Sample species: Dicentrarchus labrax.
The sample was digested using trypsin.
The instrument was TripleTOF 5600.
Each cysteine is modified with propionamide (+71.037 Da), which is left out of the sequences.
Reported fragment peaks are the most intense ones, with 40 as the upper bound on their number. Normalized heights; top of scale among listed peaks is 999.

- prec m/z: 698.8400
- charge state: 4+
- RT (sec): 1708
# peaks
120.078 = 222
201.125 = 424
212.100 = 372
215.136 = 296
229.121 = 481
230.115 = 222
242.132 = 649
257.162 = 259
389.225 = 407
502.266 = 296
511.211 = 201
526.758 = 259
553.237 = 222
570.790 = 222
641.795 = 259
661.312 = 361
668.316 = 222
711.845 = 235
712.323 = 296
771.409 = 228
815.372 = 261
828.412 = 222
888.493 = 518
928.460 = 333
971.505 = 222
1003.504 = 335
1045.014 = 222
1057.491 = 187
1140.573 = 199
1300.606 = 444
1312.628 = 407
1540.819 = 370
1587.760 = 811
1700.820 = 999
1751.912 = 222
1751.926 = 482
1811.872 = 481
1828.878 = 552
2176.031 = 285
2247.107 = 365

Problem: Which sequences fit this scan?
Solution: {"GTTGTQASFLQLFQGDHDKVEELDR": 0.99}

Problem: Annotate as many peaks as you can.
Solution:
- 120.078: immonium F
- 201.125: int VE-CO
- 229.121: int VE
- 230.115: int TQ
- 502.266: y_8²⁺
- 570.790: y_9²⁺
- 661.312: y_5
- 711.845: y_12-H2O²⁺
- 712.323: y_12-NH3²⁺
- 888.493: y_7
- 971.505: y_16²⁺
- 1003.504: y_8
- 1045.014: y_17²⁺
- 1140.573: y_9
- 1300.606: b_24-H2O²⁺
- 1312.628: y_11
- 1587.760: y_13
- 1700.820: y_14
- 1811.872: y_15-NH3
- 1828.878: y_15
- 2176.031: y_18
- 2247.107: y_19

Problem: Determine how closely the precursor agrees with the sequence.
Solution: The m/z calculates to 698.8426, so the error is -3.7 ppm.

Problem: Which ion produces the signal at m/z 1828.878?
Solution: Ion: y_15. m/z: 1828.878. Corresponds to the last 15 residues (QLFQGDHDKVEELDR), charge 1+.